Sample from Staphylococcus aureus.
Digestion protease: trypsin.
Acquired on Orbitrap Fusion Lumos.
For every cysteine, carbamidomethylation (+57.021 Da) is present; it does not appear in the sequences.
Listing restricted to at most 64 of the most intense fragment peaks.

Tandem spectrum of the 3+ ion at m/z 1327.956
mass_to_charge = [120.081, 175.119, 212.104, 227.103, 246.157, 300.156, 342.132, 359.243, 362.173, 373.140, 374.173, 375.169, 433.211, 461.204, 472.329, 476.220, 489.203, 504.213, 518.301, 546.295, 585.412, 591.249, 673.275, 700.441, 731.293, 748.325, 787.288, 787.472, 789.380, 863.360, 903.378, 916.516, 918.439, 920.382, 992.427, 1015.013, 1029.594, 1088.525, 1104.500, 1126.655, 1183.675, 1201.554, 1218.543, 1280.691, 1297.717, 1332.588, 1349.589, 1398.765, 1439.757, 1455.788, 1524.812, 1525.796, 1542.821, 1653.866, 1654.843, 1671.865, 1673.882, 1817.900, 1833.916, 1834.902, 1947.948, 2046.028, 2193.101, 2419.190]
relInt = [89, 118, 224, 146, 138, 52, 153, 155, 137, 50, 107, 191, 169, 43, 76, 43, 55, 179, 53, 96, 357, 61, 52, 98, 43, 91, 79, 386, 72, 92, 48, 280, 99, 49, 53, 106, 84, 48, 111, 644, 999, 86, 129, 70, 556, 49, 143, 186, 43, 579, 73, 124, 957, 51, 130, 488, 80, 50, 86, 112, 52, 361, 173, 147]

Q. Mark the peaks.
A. imm. F at 120.081, y1 at 175.119, PN internal at 212.104, PE internal at 227.103, y2 at 246.157, DAI internal at 300.156, DPE internal at 342.132, y3 at 359.243, b3 at 362.173, QDE internal at 373.140, PEF internal at 374.173, PNY internal at 375.169, b4 at 433.211, y4 at 472.329, DPEF internal at 489.203, PNYE internal at 504.213, a5 at 518.301, b5 at 546.295, y5 at 585.412, PNYES internal at 591.249, y6 at 700.441, y7 at 787.472, b7 at 789.380, y8 at 916.516, y19-NH3++ at 1015.013, y9 at 1029.594, b9 at 1104.500, y10 at 1126.655, y11 at 1183.675, b10 at 1218.543, y12-NH3 at 1280.691, y12 at 1297.717, b11 at 1349.589, y13 at 1398.765, y14 at 1455.788, y15-H2O at 1524.812, y15-NH3 at 1525.796, y15 at 1542.821, y16-H2O at 1653.866, y16-NH3 at 1654.843, y16 at 1671.865, y17-NH3 at 1817.900, y19 at 2046.028, y20 at 2193.101, y22 at 2419.190

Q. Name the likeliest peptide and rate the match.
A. FVDAIQDEWNMVDPEFPNYESGTNGPLESDLLLAR [99%]

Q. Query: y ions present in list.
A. y1, y2, y3, y4, y5, y6, y7, y8, y9, y10, y11, y12, y13, y14, y15, y16, y19, y20 and y22.